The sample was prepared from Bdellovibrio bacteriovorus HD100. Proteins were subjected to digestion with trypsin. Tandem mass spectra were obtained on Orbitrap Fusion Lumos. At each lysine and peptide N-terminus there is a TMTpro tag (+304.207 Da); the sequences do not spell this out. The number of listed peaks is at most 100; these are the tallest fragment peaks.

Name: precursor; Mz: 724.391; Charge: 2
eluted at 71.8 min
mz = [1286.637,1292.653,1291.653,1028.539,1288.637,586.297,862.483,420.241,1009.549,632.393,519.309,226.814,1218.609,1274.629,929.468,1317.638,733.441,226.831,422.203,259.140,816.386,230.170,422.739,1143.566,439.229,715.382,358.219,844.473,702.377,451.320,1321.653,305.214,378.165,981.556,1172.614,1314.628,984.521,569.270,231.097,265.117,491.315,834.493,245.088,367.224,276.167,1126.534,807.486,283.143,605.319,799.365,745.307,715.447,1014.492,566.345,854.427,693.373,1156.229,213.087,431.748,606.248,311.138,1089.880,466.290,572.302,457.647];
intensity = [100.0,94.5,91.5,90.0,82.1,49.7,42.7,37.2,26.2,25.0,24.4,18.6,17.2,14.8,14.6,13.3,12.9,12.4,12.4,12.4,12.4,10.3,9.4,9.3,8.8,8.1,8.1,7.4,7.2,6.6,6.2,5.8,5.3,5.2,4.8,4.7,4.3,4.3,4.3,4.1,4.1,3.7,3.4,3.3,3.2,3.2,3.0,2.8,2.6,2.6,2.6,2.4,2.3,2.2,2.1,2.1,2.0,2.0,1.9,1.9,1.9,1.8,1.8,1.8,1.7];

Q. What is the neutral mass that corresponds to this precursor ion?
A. Result 1446.767 Da; calc: (m/z − 1.00728) × 2.

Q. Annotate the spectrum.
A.
276.167  y2+ +TR
439.229  y3+ +Y
586.297  y4+ +F
816.386  y6+ +TE
929.468  y7+ +I
1028.539  y8+ +V
420.241  b1+ +D
519.309  b2+ +V
632.393  b3+ +I
733.441  b4+ +T
862.483  b5+ +E
1009.549  b6+ +F
1172.614  b7+ +Y
259.140  y2-NH3+
422.203  y3-NH3+
569.270  y4-NH3+
799.365  y6-NH3+
844.473  b5-H2O+
491.315  a2+
834.493  a5+
981.556  a6+
715.382  precursor-H2O++
213.087  int. TE-H2O
231.097  int. TE
265.117  int. YT
283.143  int. FY-CO
311.138  int. FY
378.165  int. TEF
305.214  whole tag

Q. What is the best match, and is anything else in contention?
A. DVITEFYTR
Confidence in the match: confident

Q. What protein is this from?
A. Uncharacterized protein (Bd3774, Q6MGZ1), residues 275 to 283.

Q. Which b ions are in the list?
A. b1, b2, b3, b4, b5, b6 and b7.

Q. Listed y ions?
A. y2, y3, y4, y6, y7 and y8.

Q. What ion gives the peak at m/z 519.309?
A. m/z 519.309 is labelled b2+, which refers to the first 2 residues (DV), charge 1+.